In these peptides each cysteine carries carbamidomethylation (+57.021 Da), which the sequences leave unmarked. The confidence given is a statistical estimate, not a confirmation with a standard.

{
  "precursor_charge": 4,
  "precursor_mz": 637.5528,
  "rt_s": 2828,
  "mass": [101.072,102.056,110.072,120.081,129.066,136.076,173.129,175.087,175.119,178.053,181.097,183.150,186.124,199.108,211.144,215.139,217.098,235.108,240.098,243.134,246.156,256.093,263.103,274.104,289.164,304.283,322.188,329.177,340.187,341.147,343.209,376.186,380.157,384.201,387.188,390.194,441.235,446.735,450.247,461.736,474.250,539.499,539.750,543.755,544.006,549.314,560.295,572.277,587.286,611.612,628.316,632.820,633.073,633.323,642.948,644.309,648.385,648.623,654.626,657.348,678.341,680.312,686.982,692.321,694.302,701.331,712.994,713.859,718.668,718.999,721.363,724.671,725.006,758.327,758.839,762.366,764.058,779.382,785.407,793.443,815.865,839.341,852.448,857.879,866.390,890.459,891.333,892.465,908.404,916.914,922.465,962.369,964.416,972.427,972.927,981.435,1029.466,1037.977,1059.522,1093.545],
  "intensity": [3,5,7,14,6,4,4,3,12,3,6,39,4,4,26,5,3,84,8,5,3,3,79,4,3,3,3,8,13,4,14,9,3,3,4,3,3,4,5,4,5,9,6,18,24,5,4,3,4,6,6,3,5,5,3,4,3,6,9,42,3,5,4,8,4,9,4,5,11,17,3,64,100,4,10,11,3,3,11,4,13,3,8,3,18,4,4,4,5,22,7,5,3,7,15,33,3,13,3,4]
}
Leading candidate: DFLPLETTNN[Deamidated]NNNHHQPGAWAR
Conf.: likely
Next best: DFLPLETTN[Deamidated]NNNNHHQPGAWAR (long shot)
These differ only in where the modification sits.
Protein's organism: Homo sapiens | Precursor neutral mass: 2546.182 Da
Assignments (top candidate):
y19(3+) M+1 725.01
a2 235.11
b2 263.10
y19(3+) 724.67
y6 657.35
internal LP-CO 183.15
y17(2+) 981.44
internal LP 211.14
y19(4+) M+1 544.01
y16(2+) 916.91
y19(4+) 543.76
y15(2+) 866.39
y17-NH3(2+) 972.93
imm. F 120.08
internal PLE 340.19
y18(2+) 1037.98
y14(2+) 815.87
y1 175.12
y20(3+) 762.37
y7 785.41
y13(2+) 758.84
b3 376.19
y12(2+) 701.33
y17(3+) 654.63
y18(3+) 692.32
y6(2+) 329.18
y8 922.47
y17-H2O(2+) 972.43
imm. H 110.07
y16(3+) 611.61
internal GA 129.07
imm. E 102.06
internal LE-CO 215.14
internal LE 243.13
y16-NH3(2+) 908.40
y10(2+) 587.29
y11(2+) 644.31
y5 560.30
y8(2+) 461.74
imm. Q 101.07
y2 246.16
y15-NH3(2+) 857.88
y18-NH3(2+) 1029.47
internal PLET 441.24
y9 1059.52

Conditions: Sampled organism(s): Homo sapiens. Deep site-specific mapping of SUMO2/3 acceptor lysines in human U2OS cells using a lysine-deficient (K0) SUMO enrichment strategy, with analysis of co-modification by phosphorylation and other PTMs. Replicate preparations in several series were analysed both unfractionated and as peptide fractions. Sample details: strain: U2OS; material: cells; method: Q Exactive HF; fraction: F3. Digestion protease: trypsin. How were the ions fragmented? By HCD.